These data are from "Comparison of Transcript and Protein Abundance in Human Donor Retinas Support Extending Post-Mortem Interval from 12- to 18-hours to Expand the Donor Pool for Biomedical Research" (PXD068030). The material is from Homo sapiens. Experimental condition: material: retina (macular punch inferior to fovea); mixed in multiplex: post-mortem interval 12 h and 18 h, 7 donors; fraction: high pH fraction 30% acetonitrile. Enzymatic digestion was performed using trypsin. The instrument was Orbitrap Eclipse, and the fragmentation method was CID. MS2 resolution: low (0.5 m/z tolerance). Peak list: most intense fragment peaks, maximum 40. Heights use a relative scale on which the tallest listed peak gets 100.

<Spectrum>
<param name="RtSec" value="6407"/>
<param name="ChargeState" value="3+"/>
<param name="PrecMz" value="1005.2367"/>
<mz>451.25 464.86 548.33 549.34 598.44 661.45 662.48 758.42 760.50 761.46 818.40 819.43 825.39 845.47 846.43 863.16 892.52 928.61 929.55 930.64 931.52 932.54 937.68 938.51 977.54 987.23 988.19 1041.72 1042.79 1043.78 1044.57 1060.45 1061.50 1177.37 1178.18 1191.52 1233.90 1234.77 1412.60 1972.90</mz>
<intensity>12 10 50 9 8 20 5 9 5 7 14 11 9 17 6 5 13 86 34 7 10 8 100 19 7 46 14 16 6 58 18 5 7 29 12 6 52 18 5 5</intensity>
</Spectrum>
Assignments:
451.25 y1
464.86 y6++
548.33 y2
549.34 y2 isotope
661.45 y3
662.48 y3 isotope
758.42 b5
760.50 y4
845.47 b6
846.43 b6 isotope
928.61 y6
929.55 y6 isotope
937.68 b15++
987.23 b16++
1041.72 y7
1042.79 y7 isotope
1043.78 b17++
1177.37 b20++
1233.90 b21++
1972.90 b16
Candidate: [TMTpro]-EGPVASPPFMDLEQAVLPAVIPK[TMTpro]
Estimated confidence: 0.90
Modified residues: a TMTpro tag on the N-terminus and a TMTpro tag on K23
Chemical formula: C127[13C]14H227N27[15N]4O38S
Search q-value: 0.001
Source protein: Serine/threonine-protein kinase WNK1 (WNK1, Q9H4A3)
Residues: 1973-1995
Precursor neutral mass: 3012.688 Da